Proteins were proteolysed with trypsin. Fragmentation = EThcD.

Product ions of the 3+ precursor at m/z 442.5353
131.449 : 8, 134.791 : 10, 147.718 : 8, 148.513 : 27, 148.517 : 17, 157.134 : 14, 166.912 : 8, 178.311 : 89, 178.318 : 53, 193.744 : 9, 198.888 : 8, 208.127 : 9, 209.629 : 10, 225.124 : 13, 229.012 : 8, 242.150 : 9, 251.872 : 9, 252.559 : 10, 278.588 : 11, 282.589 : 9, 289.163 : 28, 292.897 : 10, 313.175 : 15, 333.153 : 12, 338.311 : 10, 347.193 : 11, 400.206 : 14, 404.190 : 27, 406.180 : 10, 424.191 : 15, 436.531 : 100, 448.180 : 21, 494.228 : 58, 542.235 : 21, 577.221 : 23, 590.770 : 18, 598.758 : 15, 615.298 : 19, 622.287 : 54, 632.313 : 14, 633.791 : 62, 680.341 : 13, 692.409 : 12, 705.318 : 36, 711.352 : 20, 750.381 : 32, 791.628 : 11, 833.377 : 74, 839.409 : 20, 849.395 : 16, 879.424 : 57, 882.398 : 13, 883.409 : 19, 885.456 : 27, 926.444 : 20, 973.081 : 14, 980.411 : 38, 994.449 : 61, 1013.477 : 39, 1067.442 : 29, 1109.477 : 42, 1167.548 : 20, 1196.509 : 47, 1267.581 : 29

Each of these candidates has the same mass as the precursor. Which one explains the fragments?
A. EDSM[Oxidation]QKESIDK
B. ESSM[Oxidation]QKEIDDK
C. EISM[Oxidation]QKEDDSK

Option C: EISM[Oxidation]QKEDDSK.

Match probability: 0.99
Fragment assignments: 225.124 b2-H2O | 333.153 z3 | 347.193 c3 | 436.531 p-H2O 3+ | 448.180 z4 | 494.228 c4 | 542.235 y9 2+ | 577.221 z5 | 590.770 z10 2+ | 598.758 c10 2+ | 622.287 c5 | 705.318 z6 | 750.381 c6 | 833.377 z7 | 849.395 y7 | 879.424 c7 | 980.411 z8 | 994.449 c8 | 1067.442 z9 | 1109.477 c9 | 1196.509 c10